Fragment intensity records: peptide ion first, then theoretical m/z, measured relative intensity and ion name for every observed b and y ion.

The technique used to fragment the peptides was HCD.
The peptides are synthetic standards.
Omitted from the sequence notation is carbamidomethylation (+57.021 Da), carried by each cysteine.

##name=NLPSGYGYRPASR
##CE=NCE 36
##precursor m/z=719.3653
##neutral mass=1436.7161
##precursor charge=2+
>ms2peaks
175.12 -> 22 (y1)
228.13 -> 13 (b2)
325.19 -> 5 (b3)
403.72 -> 5 (y7^2)
430.24 -> 28 (y4)
605.80 -> 100 (y11^2)
662.34 -> 8 (y12^2)
1008.49 -> 9 (b9)
1210.60 -> 19 (y11)
1263.61 -> 6 (b12)
$$$$

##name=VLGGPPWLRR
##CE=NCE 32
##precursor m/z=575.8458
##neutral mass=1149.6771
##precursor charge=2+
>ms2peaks
175.12 -> 100 (y1)
213.16 -> 50 (b2)
270.18 -> 7 (b3)
327.20 -> 7 (b4)
412.75 -> 42 (y6^2)
441.26 -> 21 (y7^2)
469.77 -> 68 (y8^2)
526.31 -> 48 (y9^2)
727.44 -> 10 (y5)
938.53 -> 50 (y8)
976.57 -> 38 (b9)
$$$$

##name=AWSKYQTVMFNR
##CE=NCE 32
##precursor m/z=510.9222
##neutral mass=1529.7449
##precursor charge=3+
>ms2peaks
175.12 -> 10 (y1)
218.62 -> 1 (y3^2)
258.12 -> 26 (b2)
284.14 -> 2 (y4^2)
289.16 -> 7 (y2)
333.67 -> 1 (y5^2)
345.16 -> 1 (b3)
382.69 -> 1 (b6^2)
433.21 -> 2 (b7^2)
436.23 -> 37 (y3)
448.23 -> 2 (y7^2)
473.25 -> 1 (b4)
548.27 -> 1 (b9^2)
567.27 -> 100 (y4)
593.81 -> 9 (y9^2)
636.31 -> 2 (b5)
637.32 -> 25 (y10^2)
666.34 -> 27 (y5)
730.36 -> 4 (y11^2)
764.37 -> 3 (b6)
767.39 -> 31 (y6)
865.42 -> 6 (b7)
895.45 -> 25 (y7)
964.49 -> 2 (b8)
1058.51 -> 36 (y8)
1186.60 -> 1 (y9)
$$$$

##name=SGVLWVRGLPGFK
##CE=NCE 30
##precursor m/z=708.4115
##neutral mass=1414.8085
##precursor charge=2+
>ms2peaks
145.06 -> 2 (b2)
147.11 -> 30 (y1)
244.13 -> 47 (b3)
294.18 -> 20 (y2)
351.20 -> 6 (y3)
357.21 -> 12 (b4)
448.26 -> 98 (y4)
530.31 -> 15 (y9^2)
543.29 -> 5 (b5)
586.85 -> 34 (y10^2)
618.36 -> 10 (y6)
636.38 -> 7 (y11^2)
642.36 -> 2 (b6)
664.90 -> 6 (y12^2)
774.46 -> 13 (y7)
798.46 -> 8 (b7)
855.48 -> 6 (b8)
873.53 -> 27 (y8)
968.57 -> 100 (b9)
1059.61 -> 45 (y9)
1122.64 -> 29 (b11)
1172.69 -> 21 (y10)
1269.71 -> 28 (b12)
$$$$